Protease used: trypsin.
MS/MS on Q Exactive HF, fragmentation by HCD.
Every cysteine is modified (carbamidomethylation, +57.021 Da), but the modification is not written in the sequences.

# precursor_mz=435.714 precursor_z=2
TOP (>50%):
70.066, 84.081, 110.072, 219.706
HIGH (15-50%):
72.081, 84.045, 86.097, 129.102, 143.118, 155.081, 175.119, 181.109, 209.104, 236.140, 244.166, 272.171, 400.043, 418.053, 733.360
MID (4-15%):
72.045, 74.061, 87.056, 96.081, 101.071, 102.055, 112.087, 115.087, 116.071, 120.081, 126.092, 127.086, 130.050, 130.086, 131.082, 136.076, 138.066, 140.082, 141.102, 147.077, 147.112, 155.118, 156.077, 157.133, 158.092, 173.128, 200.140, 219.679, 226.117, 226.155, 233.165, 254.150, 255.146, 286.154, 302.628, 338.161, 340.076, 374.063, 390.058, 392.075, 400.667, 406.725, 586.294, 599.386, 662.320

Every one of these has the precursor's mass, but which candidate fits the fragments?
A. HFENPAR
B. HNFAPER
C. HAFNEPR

HAFNEPR, choice C.

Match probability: 90%
Annotation:
m/z 110.072: imm H
m/z 70.066: imm P
m/z 272.171: y2
m/z 175.119: y1
m/z 181.109: a2
m/z 209.104: b2
m/z 84.045: imm E-H2O
m/z 733.360: y6
m/z 255.146: y2-NH3
m/z 662.320: y5
m/z 102.055: imm E
m/z 158.092: y1-NH3
m/z 120.081: imm F
m/z 87.056: imm N
m/z 112.087: imm R-NH3
m/z 338.161: b3-H2O